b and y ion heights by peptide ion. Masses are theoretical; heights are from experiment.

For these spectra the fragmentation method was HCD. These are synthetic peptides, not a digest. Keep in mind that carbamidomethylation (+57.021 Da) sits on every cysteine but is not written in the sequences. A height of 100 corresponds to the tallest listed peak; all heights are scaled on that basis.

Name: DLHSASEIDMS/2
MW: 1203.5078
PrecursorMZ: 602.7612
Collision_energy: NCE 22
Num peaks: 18
106.050 3 y1
229.118 3 b2
237.090 16 y2
352.117 5 y3
366.177 1 b3
370.664 1 b7++
427.206 4 b8++
453.209 1 b4
465.201 2 y4
484.720 41 b9++
524.246 2 b5
550.240 8 b10++
594.244 8 y5
611.278 3 b6
740.321 17 b7
853.405 19 b8
968.432 100 b9
1099.472 5 b10

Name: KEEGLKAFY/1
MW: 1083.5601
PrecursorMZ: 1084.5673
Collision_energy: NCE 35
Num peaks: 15
182.081 4 y1
258.145 31 b2
329.150 16 y2
387.187 25 b3
400.187 3 y3
444.209 16 b4
528.282 64 y4
557.293 100 b5
641.366 9 y5
685.388 96 b6
698.387 12 y6
756.425 72 b7
827.430 10 y7
903.493 62 b8
956.472 4 y8

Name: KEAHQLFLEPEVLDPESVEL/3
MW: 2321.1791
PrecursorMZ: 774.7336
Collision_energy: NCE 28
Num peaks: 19
132.102 28 y1
261.145 16 y2
427.730 6 b7++
548.793 22 b9++
594.299 7 b5
661.841 15 b11++
673.340 7 y6
707.383 7 b6
711.375 35 b12++
767.917 21 b13++
825.430 100 b14++
854.452 9 b7
873.957 7 b15++
938.478 27 b16++
967.536 12 b8
981.994 25 b17++
1031.528 23 b18++
1096.050 17 b19++
1096.579 51 b9

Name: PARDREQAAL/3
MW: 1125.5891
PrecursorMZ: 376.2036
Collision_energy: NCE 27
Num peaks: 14
132.102 31 y1
169.097 1 b2
203.139 5 y2
298.667 2 b5++
325.198 1 b3
363.188 8 b6++
427.217 63 b7++
440.225 8 b4
462.736 100 b8++
498.254 95 b9++
515.275 3 y9++
725.369 1 b6
853.427 1 b7
924.465 1 b8

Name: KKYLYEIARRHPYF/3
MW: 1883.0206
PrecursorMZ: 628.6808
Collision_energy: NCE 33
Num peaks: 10
129.102 39 b2++
166.086 6 y1
257.197 4 b2
420.261 2 b3
426.202 4 y3
530.296 6 y8++
676.349 9 y10++
732.891 23 y11++
814.423 100 y12++
878.470 67 y13++